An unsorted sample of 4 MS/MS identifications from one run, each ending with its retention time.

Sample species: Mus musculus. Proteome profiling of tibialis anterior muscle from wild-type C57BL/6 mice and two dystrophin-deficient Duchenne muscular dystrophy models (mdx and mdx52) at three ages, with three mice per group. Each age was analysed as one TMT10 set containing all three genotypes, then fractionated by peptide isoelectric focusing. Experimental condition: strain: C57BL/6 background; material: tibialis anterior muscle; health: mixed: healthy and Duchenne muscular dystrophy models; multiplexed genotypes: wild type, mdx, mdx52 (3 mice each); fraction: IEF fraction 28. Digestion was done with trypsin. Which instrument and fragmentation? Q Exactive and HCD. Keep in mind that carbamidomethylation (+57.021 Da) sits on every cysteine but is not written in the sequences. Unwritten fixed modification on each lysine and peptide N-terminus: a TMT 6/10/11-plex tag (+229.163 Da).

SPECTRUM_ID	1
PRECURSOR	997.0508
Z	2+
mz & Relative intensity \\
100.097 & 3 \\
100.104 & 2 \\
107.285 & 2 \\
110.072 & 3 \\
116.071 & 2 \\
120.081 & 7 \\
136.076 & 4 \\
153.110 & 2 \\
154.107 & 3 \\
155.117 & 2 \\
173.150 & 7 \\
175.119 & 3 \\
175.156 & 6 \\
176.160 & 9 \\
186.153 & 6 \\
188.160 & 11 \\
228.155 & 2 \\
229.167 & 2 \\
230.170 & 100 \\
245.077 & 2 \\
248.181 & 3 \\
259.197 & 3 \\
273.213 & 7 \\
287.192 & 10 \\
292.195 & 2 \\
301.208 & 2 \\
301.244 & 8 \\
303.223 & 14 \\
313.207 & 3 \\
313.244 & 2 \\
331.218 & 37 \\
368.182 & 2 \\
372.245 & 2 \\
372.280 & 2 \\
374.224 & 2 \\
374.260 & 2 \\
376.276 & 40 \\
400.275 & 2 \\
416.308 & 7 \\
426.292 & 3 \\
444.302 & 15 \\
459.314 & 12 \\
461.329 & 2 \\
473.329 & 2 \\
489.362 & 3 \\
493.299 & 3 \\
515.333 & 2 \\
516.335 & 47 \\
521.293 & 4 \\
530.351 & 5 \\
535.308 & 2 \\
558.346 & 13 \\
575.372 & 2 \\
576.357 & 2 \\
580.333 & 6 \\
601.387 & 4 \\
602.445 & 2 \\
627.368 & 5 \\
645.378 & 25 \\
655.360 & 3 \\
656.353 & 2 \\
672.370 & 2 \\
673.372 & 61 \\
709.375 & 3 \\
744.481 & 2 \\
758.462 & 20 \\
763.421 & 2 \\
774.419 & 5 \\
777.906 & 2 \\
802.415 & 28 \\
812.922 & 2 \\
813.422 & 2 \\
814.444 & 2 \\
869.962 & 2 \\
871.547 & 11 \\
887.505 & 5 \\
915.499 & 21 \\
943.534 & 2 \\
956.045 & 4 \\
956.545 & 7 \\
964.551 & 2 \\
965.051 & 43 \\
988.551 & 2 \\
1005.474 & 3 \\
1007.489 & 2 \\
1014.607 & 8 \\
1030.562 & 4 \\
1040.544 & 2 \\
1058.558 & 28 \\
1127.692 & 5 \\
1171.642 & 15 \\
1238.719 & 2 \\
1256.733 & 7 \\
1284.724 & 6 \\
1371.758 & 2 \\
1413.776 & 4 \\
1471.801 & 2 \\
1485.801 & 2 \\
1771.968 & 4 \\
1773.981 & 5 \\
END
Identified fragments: 230.170 whole tag | 673.372 b4 | 516.335 y3-64 | 965.051 p-64^2+ | 376.276 y1 | 331.218 b1 | 802.415 b5 | 1058.558 b7 | 645.378 a4 | 915.499 b6 | 758.462 y5-64 | 444.302 b2 | 1171.642 b8 | 303.223 a1 | 558.346 b3 | 459.314 y2-64 | 871.547 y6-64 | 1014.607 y7-64 | 1256.733 a9 | 416.308 a2 | 580.333 y3 | 1284.724 b9 | 774.419 a5 | 1127.692 y8-64 | 887.505 a6 | 530.351 a3 | 1413.776 b10 | 1030.562 a7 | 426.292 b2-18 | 709.375 y4 | 655.360 b4-18 | 1040.544 b7-18 | 1371.758 y10-64 | 1485.801 y11-64
Peptide call: TLNDELE(+14.02)IIEGM(+15.99)K
Assignment confidence: 0.90
Elution time: 54.9 minutes

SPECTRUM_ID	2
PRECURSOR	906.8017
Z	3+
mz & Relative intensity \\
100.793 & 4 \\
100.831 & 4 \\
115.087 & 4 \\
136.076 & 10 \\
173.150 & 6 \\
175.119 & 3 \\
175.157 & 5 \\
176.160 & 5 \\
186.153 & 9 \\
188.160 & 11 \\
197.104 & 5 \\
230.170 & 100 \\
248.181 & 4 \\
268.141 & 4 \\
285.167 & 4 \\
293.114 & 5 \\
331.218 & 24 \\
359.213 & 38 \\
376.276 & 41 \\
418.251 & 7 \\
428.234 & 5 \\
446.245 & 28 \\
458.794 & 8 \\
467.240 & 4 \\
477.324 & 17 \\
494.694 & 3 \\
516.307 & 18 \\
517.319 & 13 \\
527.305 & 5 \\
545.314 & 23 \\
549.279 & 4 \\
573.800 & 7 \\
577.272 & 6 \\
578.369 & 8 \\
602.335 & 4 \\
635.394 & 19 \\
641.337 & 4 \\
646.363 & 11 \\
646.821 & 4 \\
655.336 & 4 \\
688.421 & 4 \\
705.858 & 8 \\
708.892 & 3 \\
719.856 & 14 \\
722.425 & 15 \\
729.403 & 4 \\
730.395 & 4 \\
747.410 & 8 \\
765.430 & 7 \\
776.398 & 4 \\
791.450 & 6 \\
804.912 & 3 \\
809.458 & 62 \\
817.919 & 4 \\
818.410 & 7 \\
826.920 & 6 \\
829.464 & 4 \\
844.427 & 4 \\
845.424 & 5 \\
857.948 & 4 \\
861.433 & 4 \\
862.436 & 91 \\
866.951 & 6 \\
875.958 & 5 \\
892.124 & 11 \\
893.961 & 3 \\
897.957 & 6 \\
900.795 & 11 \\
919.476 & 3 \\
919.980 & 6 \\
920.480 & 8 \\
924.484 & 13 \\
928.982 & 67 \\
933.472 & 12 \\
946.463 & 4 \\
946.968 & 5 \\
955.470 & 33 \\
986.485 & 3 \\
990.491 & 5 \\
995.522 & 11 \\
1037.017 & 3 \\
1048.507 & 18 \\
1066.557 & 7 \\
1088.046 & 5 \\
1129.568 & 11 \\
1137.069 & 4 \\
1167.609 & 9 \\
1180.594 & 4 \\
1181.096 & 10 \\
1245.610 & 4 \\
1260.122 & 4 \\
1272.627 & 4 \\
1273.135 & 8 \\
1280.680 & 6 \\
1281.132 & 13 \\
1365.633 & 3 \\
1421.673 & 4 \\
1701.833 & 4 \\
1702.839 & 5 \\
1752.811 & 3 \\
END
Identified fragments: 230.170 whole tag | 862.436 b6 | 928.982 y16^2+ | 809.458 y6 | 376.276 y1 | 359.213 b1 | 955.470 b16^2+ | 446.245 b2 | 331.218 a1 | 545.314 b3 | 635.394 y4 | 477.324 y2 | 722.425 y5 | 719.856 b11^2+ | 924.484 y7 | 517.319 a3 | 933.472 b7 | 900.795 p-18^3+ | 1129.568 b9-17 | 646.363 b4 | 995.522 y8 | 136.076 immonium Y | 1167.609 y10 | 578.369 y3 | 747.410 b5 | 920.480 y16-18^2+ 13C | 573.800 b9^2+ | 1066.557 y9 | 418.251 a2 | 818.410 b13-17^2+ | 791.450 y6-18 | 897.957 b15^2+ | 919.980 y16-18^2+ | 826.920 b13^2+ | 1280.680 y11 | 946.968 b16-18^2+ 13C | 293.114 int. YE | 527.305 b3-18 | 990.491 b8 | 428.234 b2-18 | 729.403 b5-18 | 1421.673 b11-17 | 646.821 b10-17^2+ | 844.427 b6-18 | 655.336 b10^2+ | 285.167 int. AGR | 1137.069 y20^2+ | 776.398 b12^2+ | 817.919 b13-18^2+ | 946.463 b16-18^2+ | 1180.594 y21^2+ | 1037.017 y18^2+
Peptide call: ESVTTDAGRYEITAAN(+0.98)SSGTTK
Assignment confidence: 0.99
Elution time: 36.2 minutes

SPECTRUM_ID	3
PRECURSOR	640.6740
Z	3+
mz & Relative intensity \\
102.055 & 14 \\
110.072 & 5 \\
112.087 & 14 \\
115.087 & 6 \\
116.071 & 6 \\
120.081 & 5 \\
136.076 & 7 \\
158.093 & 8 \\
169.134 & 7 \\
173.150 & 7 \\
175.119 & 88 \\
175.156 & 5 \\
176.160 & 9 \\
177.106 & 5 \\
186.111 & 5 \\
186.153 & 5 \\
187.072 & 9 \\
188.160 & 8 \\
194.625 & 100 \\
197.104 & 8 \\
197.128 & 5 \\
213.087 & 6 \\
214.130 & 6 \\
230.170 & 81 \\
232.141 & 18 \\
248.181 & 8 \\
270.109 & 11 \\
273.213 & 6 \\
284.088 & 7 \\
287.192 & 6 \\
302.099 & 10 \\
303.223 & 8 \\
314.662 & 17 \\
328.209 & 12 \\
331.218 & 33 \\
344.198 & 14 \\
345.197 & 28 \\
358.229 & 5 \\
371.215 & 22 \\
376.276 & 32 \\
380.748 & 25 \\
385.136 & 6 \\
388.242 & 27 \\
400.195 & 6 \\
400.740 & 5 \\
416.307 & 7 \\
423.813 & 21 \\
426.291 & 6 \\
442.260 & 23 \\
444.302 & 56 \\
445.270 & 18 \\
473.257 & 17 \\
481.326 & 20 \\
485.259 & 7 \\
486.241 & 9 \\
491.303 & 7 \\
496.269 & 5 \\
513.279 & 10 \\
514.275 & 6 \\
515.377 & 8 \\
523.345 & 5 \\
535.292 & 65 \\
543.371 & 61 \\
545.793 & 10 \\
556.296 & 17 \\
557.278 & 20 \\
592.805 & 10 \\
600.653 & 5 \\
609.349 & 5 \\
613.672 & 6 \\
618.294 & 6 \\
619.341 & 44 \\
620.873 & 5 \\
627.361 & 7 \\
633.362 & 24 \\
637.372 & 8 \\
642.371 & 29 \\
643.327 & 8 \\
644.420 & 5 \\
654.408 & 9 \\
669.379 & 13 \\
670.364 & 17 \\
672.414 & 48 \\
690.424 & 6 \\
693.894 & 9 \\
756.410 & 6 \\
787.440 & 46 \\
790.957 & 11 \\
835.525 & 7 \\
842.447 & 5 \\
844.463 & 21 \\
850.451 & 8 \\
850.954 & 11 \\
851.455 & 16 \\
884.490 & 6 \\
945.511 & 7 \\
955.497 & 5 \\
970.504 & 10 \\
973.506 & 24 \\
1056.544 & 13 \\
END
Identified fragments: 194.625 y3^2+ | 175.119 y1 | 230.170 whole tag | 543.371 b3 | 444.302 b2 | 672.414 b4 | 787.440 b5 | 619.341 p-64^3+ | 331.218 b1 | 388.242 y3 | 973.506 b7 | 371.215 y3-17 | 844.463 b6 | 557.278 y5-17 | 670.364 y6-17 | 556.296 y5-18 | 344.198 y6^2+ | 112.087 immonium R-17 | 102.055 immonium E | 1056.544 b8-64 | 669.379 y6-18 | 302.099 int. EN(+0.98)G | 486.241 y4-17 | 654.408 b4-18 | 187.072 int. GE | 515.377 a3 | 158.093 y1-17 | 303.223 a1 | 945.511 a7 | 416.307 a2 | 485.259 y4-18 | 284.088 int. EN(+0.98)G-18 | 214.130 int. GR | 426.291 b2-18 | 400.195 int. ADGR | 400.740 y7^2+ | 644.420 a4 | 955.497 b7-18 | 186.111 y3-17^2+
Peptide call: TLVEN(+0.98)GEM(+15.99)ILADGRR
Assignment confidence: 0.95
Elution time: 41.0 minutes

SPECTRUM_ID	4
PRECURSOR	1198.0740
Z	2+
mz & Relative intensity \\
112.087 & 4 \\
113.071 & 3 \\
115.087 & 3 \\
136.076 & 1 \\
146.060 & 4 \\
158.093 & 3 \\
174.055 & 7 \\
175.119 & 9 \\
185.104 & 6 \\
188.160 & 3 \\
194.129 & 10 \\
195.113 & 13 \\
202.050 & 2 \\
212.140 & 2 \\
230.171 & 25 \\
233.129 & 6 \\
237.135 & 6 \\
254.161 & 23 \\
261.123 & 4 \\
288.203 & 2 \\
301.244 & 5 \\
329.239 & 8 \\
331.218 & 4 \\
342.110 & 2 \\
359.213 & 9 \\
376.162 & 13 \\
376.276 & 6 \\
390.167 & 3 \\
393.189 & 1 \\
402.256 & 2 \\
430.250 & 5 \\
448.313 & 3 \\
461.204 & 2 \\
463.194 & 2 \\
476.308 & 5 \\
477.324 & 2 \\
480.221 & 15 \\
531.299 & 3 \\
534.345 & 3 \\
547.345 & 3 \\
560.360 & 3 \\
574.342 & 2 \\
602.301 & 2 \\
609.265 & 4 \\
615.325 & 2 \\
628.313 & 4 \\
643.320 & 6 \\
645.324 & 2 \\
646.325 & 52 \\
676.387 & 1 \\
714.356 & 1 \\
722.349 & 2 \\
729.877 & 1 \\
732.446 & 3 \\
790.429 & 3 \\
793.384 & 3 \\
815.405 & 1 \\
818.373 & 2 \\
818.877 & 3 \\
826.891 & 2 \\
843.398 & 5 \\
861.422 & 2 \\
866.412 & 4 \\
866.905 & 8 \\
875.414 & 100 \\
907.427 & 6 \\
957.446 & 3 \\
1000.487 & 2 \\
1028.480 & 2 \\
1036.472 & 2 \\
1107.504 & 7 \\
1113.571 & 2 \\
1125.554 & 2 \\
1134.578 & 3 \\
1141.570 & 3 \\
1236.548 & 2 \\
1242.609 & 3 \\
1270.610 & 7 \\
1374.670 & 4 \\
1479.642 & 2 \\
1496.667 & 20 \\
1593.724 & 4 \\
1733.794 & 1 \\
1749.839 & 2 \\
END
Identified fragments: 875.414 y14^2+ | 646.325 b4 | 230.171 whole tag | 254.161 int. PR | 1496.667 y12 | 480.221 y3 | 376.162 y2-17 | 359.213 b1 | 175.119 y1 | 866.905 y14-17^2+ | 1107.504 y9 | 907.427 y7 | 643.320 int. PRPYE | 233.129 int. PY-28 | 430.250 b2 | 628.313 b4-18 | 331.218 a1 | 866.412 y14-18^2+ | 609.265 y4 | 261.123 int. PY | 112.087 immonium R-17 | 818.877 y13-17^2+ 13C | 390.167 int. PYE | 158.093 y1-17 | 793.384 y6 | 531.299 b3 | 461.204 int. PYEA | 463.194 y3-17 | 402.256 a2 | 826.891 y13^2+ | 1236.548 y10 | 1479.642 y12-17 | 722.349 y5 | 1036.472 y8 | 818.373 y13-17^2+ | 393.189 y2 | 714.356 int. PRPYEA | 136.076 immonium Y
Peptide call: EATDPRPYEAENAIESW(+31.99)R
Assignment confidence: 0.90
Elution time: 42.6 minutes